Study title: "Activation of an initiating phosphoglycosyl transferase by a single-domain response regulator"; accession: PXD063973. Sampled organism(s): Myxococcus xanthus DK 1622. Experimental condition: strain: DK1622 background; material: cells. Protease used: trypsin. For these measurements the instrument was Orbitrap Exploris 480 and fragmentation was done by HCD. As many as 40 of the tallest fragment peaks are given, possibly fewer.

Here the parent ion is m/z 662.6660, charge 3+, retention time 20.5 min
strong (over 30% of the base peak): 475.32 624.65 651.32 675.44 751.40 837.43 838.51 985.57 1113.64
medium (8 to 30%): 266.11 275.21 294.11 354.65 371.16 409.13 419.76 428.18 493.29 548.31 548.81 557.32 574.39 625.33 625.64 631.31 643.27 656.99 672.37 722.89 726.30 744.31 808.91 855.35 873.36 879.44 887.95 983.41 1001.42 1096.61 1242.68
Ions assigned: y2 = 275.21; y4 = 475.32; y5 = 574.39; y6 = 675.44; y7 = 838.51; y7++ = 419.76; y8 = 985.57; y8++ = 493.29; y9 = 1113.64; y9++ = 557.32; y10 = 1242.68; y11++ = 672.37; y12++ = 722.89; y13++ = 751.40; y14++ = 808.91; y15++ = 837.43; y16++ = 887.95; y17+++ = 624.65; b7 = 643.27; b8 = 744.31; b9 = 873.36; b10 = 1001.42; y9-NH3 = 1096.61; y9-H2O++ = 548.31; y9-NH3++ = 548.81; y16-NH3++ = 879.44; b8-H2O = 726.30; b9-H2O = 855.35; b10-H2O = 983.41; prec-NH3+++ = 656.99; PTGD internal = 371.16; PTGDG internal = 428.18
Likeliest peptide: NPTGDGTTEQFYTVSIKK
Reliability: secure
Molecular formula: C87H136N22O31
Error: +1.0 ppm
Matched intensity: 86%
Backbone bonds with an ion: 15 of 17
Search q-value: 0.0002
Protein's organism: Myxococcus xanthus
Neutral mass: 1984.976 Da